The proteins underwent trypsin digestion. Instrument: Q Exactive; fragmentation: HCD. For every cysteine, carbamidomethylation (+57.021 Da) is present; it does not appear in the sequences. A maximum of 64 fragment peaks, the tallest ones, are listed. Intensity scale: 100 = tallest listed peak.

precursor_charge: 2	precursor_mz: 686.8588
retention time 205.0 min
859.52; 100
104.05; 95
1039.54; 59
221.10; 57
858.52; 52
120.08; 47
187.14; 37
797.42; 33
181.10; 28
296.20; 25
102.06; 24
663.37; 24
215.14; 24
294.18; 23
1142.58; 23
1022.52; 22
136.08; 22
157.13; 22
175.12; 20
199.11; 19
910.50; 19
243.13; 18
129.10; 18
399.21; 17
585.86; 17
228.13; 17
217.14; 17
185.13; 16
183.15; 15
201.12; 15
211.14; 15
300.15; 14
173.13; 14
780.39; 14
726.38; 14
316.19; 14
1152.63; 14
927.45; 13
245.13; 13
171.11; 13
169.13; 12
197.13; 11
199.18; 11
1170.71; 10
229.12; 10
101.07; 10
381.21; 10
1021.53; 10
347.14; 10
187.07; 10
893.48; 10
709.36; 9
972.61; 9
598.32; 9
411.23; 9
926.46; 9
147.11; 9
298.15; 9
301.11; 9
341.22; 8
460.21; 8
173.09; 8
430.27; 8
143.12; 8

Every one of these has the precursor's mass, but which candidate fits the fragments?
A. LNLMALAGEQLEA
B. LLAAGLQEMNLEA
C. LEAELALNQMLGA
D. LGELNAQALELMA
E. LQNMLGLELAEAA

It is D, LGELNAQALELMA. Tally of matched b and y ions: 2 for A, 0 for B, 1 for C, 9 for D and 0 for E.

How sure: firm
Fragment assignments: 221.10 y2 +MA, 171.11 b2 +LG, 300.15 b3 +E, 598.32 b6 +LNA, 726.38 b7 +Q, 797.42 b8 +A, 910.50 b9 +L, 1039.54 b10 +E, 1152.63 b11 +L, 709.36 b7-NH3, 780.39 b8-NH3, 893.48 b9-NH3, 1021.53 b10-H2O, 1022.52 b10-NH3, 143.12 a2, 101.07 imm(Q), 102.06 imm(E), 104.05 imm(M)